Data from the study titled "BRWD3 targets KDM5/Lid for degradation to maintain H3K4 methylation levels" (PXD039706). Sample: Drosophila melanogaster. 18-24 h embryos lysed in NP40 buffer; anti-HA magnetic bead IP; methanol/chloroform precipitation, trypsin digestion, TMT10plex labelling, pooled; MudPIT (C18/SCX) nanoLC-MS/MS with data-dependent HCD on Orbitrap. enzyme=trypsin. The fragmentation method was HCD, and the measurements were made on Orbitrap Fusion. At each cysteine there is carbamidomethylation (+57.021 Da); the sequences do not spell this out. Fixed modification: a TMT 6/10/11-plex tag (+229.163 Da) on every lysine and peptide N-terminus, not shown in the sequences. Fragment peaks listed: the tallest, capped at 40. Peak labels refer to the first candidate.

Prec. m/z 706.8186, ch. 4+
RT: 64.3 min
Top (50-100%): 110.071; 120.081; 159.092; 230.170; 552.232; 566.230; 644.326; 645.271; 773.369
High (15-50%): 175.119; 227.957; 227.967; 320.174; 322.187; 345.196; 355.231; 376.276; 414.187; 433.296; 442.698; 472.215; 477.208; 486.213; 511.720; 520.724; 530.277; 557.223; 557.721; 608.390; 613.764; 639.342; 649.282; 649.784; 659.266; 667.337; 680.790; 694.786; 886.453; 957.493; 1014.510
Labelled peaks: 175.12 [y1], 322.19 [y2], 644.33 [y5], 773.37 [y6], 886.45 [y7], 957.49 [y8], 1014.51 [y9], 345.20 [b1], 530.28 [b3], 667.34 [b4], 414.19 [b5++], 442.70 [b6++], 486.21 [b7++], 566.23 [b8++], 659.27 [b9++], 694.79 [b10++], 477.21 [b7-H2O++], 557.22 [b8-H2O++], 557.72 [b8-NH3++], 639.34 [a4], 110.07 [immonium H], 120.08 [immonium F], 159.09 [immonium W], 230.17 [intact tag]
Call: DQGHCGSCWAFSSTGALEGQHFR 99%
Mods: only the fixed ones
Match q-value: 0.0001
Order taken from the database: Q2-G3, F11-T14, G19-H21